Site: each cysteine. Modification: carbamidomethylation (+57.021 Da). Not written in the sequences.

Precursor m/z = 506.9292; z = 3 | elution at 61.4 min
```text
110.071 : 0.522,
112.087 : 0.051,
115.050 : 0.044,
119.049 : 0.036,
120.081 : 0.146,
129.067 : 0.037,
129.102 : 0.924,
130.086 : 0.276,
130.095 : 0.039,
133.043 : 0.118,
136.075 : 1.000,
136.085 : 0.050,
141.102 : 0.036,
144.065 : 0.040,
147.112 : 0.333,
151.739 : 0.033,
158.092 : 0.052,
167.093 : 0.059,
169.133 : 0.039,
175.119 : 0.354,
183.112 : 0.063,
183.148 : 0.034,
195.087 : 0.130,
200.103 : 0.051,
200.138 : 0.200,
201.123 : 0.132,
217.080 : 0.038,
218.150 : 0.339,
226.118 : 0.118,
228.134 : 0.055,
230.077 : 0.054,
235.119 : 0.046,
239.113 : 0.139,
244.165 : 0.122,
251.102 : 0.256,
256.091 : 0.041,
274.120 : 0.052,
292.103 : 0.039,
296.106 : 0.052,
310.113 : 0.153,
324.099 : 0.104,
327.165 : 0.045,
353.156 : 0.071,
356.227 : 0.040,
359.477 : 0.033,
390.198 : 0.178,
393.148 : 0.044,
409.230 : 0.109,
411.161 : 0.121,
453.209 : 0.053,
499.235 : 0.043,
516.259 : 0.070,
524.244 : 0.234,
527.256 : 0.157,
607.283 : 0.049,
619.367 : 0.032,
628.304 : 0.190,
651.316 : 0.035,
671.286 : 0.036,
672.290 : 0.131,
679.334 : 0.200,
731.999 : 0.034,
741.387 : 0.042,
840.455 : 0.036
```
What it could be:
* KNICYVITHGDAK, probability 0.99
PTMs: only the fixed ones | Monoisotopic mass: 1517.7660 Da | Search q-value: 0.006 | Termini: one end was not made by the enzyme
Peak assignments: H immonium at 110.07 | y1-H2O+ at 129.10 | y1-NH3+ at 130.09 | C(cam) immonium at 133.04 | Y immonium at 136.08 | y1+ at 147.11 | y3++ at 167.09 | internal HG at 195.09 | y2-H2O+ at 200.14 | y2-NH3+ at 201.12 | y2+ at 218.15 | b2-NH3+ at 226.12 | internal NI at 228.13 | internal TH at 239.11 | internal IC at 274.12 | internal CY-CO at 296.11 | internal HGD at 310.11 | internal CY at 324.10 | b3+ at 356.23 | y4+ at 390.20 | internal THGD at 411.16 | b4-NH3+ at 499.24 | b4+ at 516.26 | y5+ at 527.26 | y6+ at 628.30 | b11++ at 651.32 | y7+ at 741.39 | y8+ at 840.46

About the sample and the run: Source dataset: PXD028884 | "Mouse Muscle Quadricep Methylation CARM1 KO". Sample origin: Mus musculus. The peptides come from proteins digested with trypsin. Fragmentation by HCD; spectra measured on Q Exactive HF.